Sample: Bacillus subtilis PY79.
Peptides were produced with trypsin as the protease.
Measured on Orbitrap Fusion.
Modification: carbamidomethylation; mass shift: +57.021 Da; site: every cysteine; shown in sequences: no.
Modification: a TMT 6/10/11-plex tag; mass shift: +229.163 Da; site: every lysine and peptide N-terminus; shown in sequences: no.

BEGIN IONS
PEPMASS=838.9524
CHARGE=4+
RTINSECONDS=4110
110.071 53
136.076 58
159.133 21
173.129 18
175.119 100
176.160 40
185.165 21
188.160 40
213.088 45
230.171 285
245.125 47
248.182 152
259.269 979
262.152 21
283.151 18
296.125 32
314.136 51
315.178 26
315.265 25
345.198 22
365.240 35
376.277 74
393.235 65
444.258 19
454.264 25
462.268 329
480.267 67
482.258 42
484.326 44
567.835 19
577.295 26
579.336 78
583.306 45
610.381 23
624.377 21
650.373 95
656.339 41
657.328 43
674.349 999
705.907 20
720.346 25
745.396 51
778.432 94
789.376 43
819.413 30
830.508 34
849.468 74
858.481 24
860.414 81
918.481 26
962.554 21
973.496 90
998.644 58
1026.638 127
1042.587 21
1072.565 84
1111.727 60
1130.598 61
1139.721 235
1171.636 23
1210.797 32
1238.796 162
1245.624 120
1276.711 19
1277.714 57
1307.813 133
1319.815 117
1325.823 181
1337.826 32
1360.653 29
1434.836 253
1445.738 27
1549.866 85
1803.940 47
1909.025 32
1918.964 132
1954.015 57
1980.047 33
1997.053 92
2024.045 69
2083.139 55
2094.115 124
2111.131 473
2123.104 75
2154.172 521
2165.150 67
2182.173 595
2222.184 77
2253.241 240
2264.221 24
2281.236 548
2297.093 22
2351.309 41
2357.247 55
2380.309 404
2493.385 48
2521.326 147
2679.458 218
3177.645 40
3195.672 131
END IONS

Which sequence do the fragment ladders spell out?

The uncharged mass of the precursor at m/z 838.9524 (4+) is 3351.780 Da.

We read the y series from the C-terminus, starting from water plus a proton (19.018):
y1 175.119: +156.101 = R
y2 262.152: +87.033 = S
y4 462.268: +200.116 = a gap (could be L/I + S, or T + V, in either order)
y5 577.295: +115.027 = D
y6 674.349: +97.054 = P
y7 789.376: +115.027 = D
y8 860.414: +71.038 = A
y9 973.496: +113.082 = L/I
y10 1072.565: +99.069 = V
y11 1171.636: +99.071 = V
y? 1803.940: +632.304 = residues left unassigned
y? 1918.964: +115.024 = D
Intact peptide (MH+) less the final y ion: 1433.82 = residues left unassigned

b-ion ladder, read starting at the N-terminus, from a single proton (1.007):
b1 393.235: +392.228 = Y with the terminal +229.16
b2 480.267: +87.032 = S
b3 579.336: +99.069 = V
b4 650.373: +71.037 = A
b5 778.432: +128.059 = Q
b6 849.468: +71.036 = A
b7 962.554: +113.086 = L/I
b8 1319.815: +357.261 = K(+229.16)
b9 1434.836: +115.021 = a mass that would fit D
b10 1549.866: +115.030 = D
b? 2111.131: +561.265 = residues left unassigned
b? 2182.173: +71.042 = A
b? 2281.236: +99.063 = V
b? 2380.309: +99.073 = V
b? 2493.385: +113.076 = L/I
b? 2679.458: +186.073 = a gap (could be W, or A + D, or E + G, in either order)

Sequence with mass gaps: YSVAQALK[gap 115.021]D[gap 561.265]AVVLADPD[gap 200.116]SR. Read L as L or I.

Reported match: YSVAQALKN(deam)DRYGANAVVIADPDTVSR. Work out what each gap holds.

The gap of 115.021 is N(deam), calculated 115.027.
The gap of 561.265 is RYGAN, calculated 561.266.
The gap of 200.116 is TV, calculated 200.116.
Total: 3351.783 Da calculated, 3351.780 Da from the precursor.

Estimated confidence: very strong
Peak labels: 175.119 [y1], 262.152 [y2], 462.268 [y4], 577.295 [y5], 674.349 [y6], 789.376 [y7], 860.414 [y8], 973.496 [y9], 1072.565 [y10], 1171.636 [y11], 1803.940 [y17], 1918.964 [y18], 393.235 [b1], 480.267 [b2], 579.336 [b3], 650.373 [b4], 778.432 [b5], 849.468 [b6], 962.554 [b7], 1319.815 [b8], 1434.836 [b9], 1549.866 [b10], 2111.131 [b15], 2182.173 [b16], 2281.236 [b17], 2380.309 [b18], 2493.385 [b19], 2679.458 [b21], 245.125 [y2-17], 444.258 [y4-18], 656.339 [y6-18], 657.328 [y6-17], 1909.025 [b13-17], 1980.047 [b14-17], 2094.115 [b15-17], 2165.150 [b16-17], 2264.221 [b17-17], 365.240 [a1], 2083.139 [a15], 2154.172 [a16], 2253.241 [a17], 213.088 [internal DP], 296.125 [internal PDT-18], 314.136 [internal PDT], 136.076 [imm(Y)], 230.171 [intact tag]